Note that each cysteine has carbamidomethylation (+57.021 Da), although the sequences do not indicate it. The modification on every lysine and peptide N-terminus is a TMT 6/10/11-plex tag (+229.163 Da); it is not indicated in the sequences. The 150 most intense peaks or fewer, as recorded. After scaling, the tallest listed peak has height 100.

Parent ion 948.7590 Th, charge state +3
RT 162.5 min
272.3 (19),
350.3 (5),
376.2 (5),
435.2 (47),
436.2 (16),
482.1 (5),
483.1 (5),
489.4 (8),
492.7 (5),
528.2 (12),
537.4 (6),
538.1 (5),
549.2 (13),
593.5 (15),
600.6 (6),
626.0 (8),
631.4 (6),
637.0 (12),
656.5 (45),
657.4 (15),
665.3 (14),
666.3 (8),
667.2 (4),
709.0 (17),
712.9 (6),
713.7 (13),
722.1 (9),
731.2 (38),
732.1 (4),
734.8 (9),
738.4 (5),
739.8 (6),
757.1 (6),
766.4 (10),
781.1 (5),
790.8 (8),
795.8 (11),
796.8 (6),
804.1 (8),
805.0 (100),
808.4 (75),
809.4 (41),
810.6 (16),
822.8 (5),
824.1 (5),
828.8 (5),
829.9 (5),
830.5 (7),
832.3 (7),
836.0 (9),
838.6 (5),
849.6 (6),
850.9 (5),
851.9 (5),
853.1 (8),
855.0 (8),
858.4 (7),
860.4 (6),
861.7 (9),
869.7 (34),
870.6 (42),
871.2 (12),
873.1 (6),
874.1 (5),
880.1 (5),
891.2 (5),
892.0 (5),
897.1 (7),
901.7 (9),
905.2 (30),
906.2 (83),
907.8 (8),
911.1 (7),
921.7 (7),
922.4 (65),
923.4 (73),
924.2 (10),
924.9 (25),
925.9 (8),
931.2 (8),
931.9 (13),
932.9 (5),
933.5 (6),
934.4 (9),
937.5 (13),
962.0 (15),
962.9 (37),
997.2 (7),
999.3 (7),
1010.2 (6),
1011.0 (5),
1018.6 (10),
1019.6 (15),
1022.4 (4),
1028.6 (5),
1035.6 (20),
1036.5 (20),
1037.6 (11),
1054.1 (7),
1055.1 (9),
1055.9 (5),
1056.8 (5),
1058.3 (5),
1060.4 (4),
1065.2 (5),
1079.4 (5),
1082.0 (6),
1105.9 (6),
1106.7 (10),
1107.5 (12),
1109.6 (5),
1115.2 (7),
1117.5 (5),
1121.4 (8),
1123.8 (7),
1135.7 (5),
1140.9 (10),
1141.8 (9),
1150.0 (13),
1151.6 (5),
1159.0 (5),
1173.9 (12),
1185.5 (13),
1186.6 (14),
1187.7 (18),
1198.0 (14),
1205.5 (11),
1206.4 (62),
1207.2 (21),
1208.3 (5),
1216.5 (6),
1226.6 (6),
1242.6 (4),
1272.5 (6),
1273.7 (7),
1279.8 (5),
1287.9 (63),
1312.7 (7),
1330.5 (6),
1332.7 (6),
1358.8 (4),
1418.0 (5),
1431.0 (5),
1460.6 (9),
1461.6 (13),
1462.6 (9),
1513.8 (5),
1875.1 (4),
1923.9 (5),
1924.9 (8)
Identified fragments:
272.3: y2 +PR
435.2: y3 +Y
808.4: y6 +PYL
922.4: y7 +N
1035.6: y8 +L
1106.7: y9 +A
830.5: y14(2+)
1185.5: b7
593.5: b7(2+)
1272.5: b8 +S
637.0: b8(2+)
665.3: b9(2+) +G
1460.6: b10 +M
731.2: b10(2+)
869.7: b12(2+) +FM
905.2: b13(2+) +A
962.0: b14(2+) +L
1205.5: b18(2+)
436.2: y3 M+1
809.4: y6 M+1
Possible sequences:
1. ICDM(ox)CEMSGMFMALNPYLYPR: 0.90
2. ICDMCEM(ox)SGMFMALNPYLYPR: 0.05
Molecular formula: C120[13C]4H191N28[15N]O35S6 | Neutral mass: 2843.255 Da

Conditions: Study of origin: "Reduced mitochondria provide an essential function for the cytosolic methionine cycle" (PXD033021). The sample was prepared from Paratrimastix pyriformis. Sample details: material: cells; tmt channels: differential centrifugation subcellular fractions (LOPIT). Digestion of the proteins employed trypsin. How were the spectra acquired? On Orbitrap Fusion, using CID. MS2 resolution: low (0.5 m/z tolerance).